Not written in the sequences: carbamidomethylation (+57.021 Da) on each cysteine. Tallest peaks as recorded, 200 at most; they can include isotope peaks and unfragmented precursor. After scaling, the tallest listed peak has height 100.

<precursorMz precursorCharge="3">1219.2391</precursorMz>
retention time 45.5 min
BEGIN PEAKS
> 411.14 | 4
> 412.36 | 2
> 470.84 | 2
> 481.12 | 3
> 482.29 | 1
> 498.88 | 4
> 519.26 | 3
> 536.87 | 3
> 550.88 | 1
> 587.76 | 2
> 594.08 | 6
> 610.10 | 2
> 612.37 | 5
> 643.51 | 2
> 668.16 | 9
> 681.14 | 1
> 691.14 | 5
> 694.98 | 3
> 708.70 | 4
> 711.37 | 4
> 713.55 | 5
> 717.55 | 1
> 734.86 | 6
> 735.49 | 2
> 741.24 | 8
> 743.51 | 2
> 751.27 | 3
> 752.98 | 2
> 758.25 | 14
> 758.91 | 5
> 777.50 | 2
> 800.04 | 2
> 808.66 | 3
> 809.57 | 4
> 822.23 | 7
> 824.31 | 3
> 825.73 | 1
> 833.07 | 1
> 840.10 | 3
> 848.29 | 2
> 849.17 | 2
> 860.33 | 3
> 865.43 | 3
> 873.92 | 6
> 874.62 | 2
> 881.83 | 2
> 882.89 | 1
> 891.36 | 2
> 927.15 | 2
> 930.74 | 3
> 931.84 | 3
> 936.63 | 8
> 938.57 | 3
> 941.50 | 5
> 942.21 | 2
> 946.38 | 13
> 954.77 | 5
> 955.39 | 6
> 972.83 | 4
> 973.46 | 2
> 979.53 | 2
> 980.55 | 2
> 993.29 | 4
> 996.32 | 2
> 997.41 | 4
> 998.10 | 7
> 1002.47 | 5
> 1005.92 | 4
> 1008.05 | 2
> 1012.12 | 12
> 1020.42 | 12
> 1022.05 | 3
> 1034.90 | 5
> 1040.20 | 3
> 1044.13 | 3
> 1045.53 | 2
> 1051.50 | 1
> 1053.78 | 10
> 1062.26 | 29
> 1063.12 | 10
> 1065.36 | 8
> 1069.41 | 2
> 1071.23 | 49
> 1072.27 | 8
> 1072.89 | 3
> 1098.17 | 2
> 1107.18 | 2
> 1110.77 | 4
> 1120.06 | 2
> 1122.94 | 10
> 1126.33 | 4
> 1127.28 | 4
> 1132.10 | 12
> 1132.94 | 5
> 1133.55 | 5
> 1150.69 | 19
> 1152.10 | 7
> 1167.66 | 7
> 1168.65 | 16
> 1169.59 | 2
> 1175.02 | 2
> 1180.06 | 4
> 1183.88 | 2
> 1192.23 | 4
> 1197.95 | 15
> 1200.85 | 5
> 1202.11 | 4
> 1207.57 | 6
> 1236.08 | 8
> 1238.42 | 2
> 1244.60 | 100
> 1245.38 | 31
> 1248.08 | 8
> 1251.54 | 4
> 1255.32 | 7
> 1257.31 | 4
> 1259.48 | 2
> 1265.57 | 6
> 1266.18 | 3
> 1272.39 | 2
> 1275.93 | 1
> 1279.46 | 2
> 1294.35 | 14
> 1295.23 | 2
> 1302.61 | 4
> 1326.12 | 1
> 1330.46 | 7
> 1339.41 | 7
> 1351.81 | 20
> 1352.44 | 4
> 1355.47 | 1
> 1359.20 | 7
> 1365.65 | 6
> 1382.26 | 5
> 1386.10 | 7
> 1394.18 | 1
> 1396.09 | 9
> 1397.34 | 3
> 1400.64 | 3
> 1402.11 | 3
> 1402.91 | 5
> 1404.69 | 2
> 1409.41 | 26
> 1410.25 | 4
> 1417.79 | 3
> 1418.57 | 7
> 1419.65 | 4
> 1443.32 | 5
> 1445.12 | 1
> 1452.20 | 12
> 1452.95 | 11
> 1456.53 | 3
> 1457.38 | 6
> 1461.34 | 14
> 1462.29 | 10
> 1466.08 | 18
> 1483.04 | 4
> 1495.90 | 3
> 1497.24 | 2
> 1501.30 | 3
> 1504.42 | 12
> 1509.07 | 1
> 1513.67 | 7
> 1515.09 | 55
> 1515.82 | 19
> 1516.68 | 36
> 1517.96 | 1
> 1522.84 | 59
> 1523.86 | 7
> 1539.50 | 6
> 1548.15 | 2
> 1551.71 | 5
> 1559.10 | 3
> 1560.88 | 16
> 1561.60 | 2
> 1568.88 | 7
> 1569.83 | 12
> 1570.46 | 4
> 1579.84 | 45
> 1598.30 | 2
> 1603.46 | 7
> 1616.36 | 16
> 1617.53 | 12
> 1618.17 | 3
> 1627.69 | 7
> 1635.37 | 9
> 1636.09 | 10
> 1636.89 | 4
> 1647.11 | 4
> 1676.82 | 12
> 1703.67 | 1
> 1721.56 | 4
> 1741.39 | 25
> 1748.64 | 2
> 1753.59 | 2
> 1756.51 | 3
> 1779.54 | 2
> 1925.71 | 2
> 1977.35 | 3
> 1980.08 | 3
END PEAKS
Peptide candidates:
1. AGSGLLLNLDDVPQRETEMTPYEM[Oxidation]MLSESQER, moderate
2. AGSGLLLNLDDVPQRETEMTPYEMM[Oxidation]LSESQER, very low
Too few site-determining ions to place the modification firmly.
Source protein: Phosphoribosylformylglycinamidine synthase subunit PurL (purL, A0A2T5IIH5); Residues: 292-323; Taxon: Trichococcus patagoniensis
Matched peaks (top candidate):
- y4, 519.26
- b7, 612.37
- y6, 735.49
- y12²⁺, 758.25
- b18-H2O²⁺ or b18-NH3²⁺, 946.38
- b19²⁺, 1020.42
- b20-H2O²⁺, 1062.26
- b20²⁺, 1071.23
- y18²⁺, 1132.10
- b12-H2O, 1150.69
- b12, 1168.65
- b12 iso1, 1169.59
- y20²⁺, 1244.60
- y21²⁺, 1294.35
- y22²⁺, 1351.81
- b25-H2O²⁺ or b25-NH3²⁺, 1396.09
- y23²⁺, 1409.41
- y11, 1418.57
- y11 iso1, 1419.65
- b26-H2O²⁺, 1452.20
- b26²⁺, 1461.34
- y24²⁺, 1466.08
- y12, 1515.82
- y25²⁺, 1522.84
- y27²⁺, 1636.09
- b30²⁺, 1676.82
- b31²⁺, 1741.39

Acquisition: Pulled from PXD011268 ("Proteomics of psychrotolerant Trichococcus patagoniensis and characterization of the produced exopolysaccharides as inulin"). Biological source: Trichococcus patagoniensis. Sample details: strain: DSM 18806T; material: cells; treatment: growth at 30 °C; extract: French press lysate, in-gel tryptic digest; fraction: gel slice a. Protease: trypsin. The mass spectrometer used was LTQ Orbitrap, with CID as the fragmentation method. Expect fragment mass errors of up to 0.5 m/z.